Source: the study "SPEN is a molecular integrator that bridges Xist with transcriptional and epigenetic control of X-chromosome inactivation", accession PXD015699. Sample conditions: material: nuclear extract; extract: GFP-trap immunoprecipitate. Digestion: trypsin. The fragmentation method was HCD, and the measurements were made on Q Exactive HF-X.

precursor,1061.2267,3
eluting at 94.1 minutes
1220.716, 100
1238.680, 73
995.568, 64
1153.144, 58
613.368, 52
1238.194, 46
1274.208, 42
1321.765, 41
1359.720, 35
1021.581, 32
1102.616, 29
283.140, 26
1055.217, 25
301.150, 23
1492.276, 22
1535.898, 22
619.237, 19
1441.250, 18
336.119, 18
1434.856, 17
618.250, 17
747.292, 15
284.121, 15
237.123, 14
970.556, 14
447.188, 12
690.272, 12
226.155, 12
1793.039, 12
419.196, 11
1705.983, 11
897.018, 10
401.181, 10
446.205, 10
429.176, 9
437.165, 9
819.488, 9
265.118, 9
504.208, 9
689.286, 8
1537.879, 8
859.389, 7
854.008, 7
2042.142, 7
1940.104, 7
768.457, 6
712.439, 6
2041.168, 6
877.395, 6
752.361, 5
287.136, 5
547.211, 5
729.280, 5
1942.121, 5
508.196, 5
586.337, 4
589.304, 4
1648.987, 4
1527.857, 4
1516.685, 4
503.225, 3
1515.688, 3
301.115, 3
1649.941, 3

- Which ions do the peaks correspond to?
  613.368 -> y(5); 712.439 -> y(6); 995.568 -> y(8); 1220.716 -> y(10); 1321.765 -> y(11); 1434.856 -> y(12); 1535.898 -> y(13); 768.457 -> y(13)^2+; 1648.987 -> y(14); 1705.983 -> y(15); 1793.039 -> y(16); 897.018 -> y(16)^2+; 1940.104 -> y(17); 970.556 -> y(17)^2+; 2041.168 -> y(18); 1102.616 -> y(19)^2+; 1153.144 -> y(20)^2+; 1238.194 -> y(22)^2+; 1359.720 -> y(25)^2+; 1441.250 -> y(26)^2+; 301.150 -> b(3); 877.395 -> b(9); 287.136 -> y(2)-NH3; 283.140 -> b(3)-H2O; 284.121 -> b(3)-NH3; 446.205 -> b(4)-H2O; 447.188 -> b(4)-NH3; 503.225 -> b(5)-H2O; 504.208 -> b(5)-NH3; 618.250 -> b(6)-H2O; 619.237 -> b(6)-NH3; 689.286 -> b(7)-H2O; 690.272 -> b(7)-NH3; 747.292 -> b(8)-NH3; 859.389 -> b(9)-H2O; 1515.688 -> b(15)-H2O; 1516.685 -> b(15)-NH3; 1055.217 -> p-H2O^3+; 226.155 -> internal-PK; 237.123 -> internal-TY-CO; 265.118 -> internal-TY; 301.115 -> internal-GDAG; 336.119 -> internal-YGD; 437.165 -> internal-TYGD

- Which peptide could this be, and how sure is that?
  {"QATYGDAGLTYTFSGLTLTPKPWVPVLER": "almost certain, 99%"}

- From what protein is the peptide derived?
  DNA oxidative demethylase ALKBH2 (Alkbh2, Q6P6J4), residues 90 to 118.

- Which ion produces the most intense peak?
  mz=1220.716; ion=y(10); description=the last 10 residues (PKPWVPVLER), charge 1+

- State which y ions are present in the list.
  y5, y6, y8, y10, y11, y12, y13, y14, y15, y16, y17, y18, y19, y20, y22, y25 and y26.

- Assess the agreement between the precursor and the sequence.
  The error is +2.7 ppm, given a calculated m/z of 1061.2238.